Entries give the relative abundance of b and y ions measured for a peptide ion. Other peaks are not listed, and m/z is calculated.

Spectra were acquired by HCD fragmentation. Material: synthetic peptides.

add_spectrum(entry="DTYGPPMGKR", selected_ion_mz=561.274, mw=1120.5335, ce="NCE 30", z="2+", peaks=[(175.119, 9, "y1"), (217.082, 20, "b2"), (294.668, 3, "y5++"), (303.214, 1, "y2"), (343.194, 66, "y6++"), (360.235, 5, "y3"), (371.705, 37, "y7++"), (380.145, 5, "b3"), (437.167, 13, "b4"), (453.237, 67, "y8++"), (491.276, 3, "y4"), (503.761, 17, "y9++"), (534.219, 1, "b5"), (588.329, 31, "y5"), (685.381, 77, "y6"), (742.403, 100, "y7"), (762.313, 1, "b7"), (905.466, 31, "y8")])

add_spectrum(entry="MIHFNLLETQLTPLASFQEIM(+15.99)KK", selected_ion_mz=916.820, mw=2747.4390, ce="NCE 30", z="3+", peaks=[(147.113, 13, "y1"), (275.208, 7, "y2"), (382.191, 34, "b3"), (422.243, 13, "y3"), (435.239, 7, "b7++"), (499.760, 9, "b8++"), (529.259, 14, "b4"), (535.327, 10, "y4"), (549.287, 15, "y9++"), (550.284, 19, "b9++"), (614.313, 13, "b10++"), (643.302, 16, "b5"), (654.355, 80, "y11++"), (670.855, 7, "b11++"), (704.879, 16, "y12++"), (721.379, 18, "b12++"), (756.386, 35, "b6"), (761.421, 8, "y13++"), (792.428, 7, "y6"), (869.470, 38, "b7"), (939.497, 13, "y7"), (940.495, 11, "y16++"), (998.513, 50, "b8"), (1026.529, 28, "y8"), (1097.566, 27, "y9"), (1099.560, 23, "b9"), (1227.619, 26, "b10"), (1307.703, 100, "y11"), (1340.703, 13, "b11"), (1408.750, 15, "y12"), (1441.751, 15, "b12")])

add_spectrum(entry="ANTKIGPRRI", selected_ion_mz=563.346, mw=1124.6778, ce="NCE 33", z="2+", peaks=[(186.087, 35, "b2"), (287.135, 21, "b3"), (288.203, 16, "y2"), (415.230, 9, "b4"), (420.282, 16, "y7++"), (470.806, 27, "y8++"), (497.799, 100, "b9++"), (527.828, 12, "y9++"), (528.314, 39, "b5"), (585.336, 8, "b6"), (598.378, 31, "y5"), (711.462, 18, "y6"), (838.489, 16, "b8")])

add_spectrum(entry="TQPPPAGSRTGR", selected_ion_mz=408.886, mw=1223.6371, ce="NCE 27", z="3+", peaks=[(230.114, 17, "b2"), (333.188, 2, "y3"), (401.220, 18, "y8++"), (449.746, 50, "y9++"), (498.273, 100, "y10++"), (801.433, 7, "y8"), (898.485, 2, "y9")])

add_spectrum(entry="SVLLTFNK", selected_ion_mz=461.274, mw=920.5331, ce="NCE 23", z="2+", peaks=[(147.113, 1, "y1"), (187.108, 49, "b2"), (261.156, 3, "y2"), (300.192, 19, "b3"), (368.224, 14, "y6++"), (408.224, 4, "y3"), (413.276, 3, "b4"), (417.758, 1, "y7++"), (509.272, 28, "y4"), (514.324, 1, "b5"), (622.356, 35, "y5"), (735.440, 100, "y6"), (775.435, 1, "b7"), (834.508, 1, "y7")])

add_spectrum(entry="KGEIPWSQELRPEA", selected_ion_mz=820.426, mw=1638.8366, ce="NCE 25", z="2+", peaks=[(186.124, 3, "b2"), (315.166, 12, "b3"), (316.150, 11, "y3"), (428.250, 79, "b4"), (472.251, 6, "y4"), (525.303, 2, "b5"), (585.336, 15, "y5"), (606.804, 14, "y10++"), (662.854, 15, "b11++"), (663.346, 12, "y11++"), (711.380, 5, "b12++"), (711.382, 5, "b6"), (714.378, 4, "y6"), (756.378, 3, "y13++"), (775.902, 11, "b13++"), (798.414, 2, "b7"), (842.437, 4, "y7"), (926.473, 2, "b8"), (929.469, 11, "y8"), (1055.516, 6, "b9"), (1115.548, 6, "y9"), (1168.600, 2, "b10"), (1212.601, 100, "y10"), (1324.701, 4, "b11"), (1325.685, 6, "y11"), (1511.749, 3, "y13")])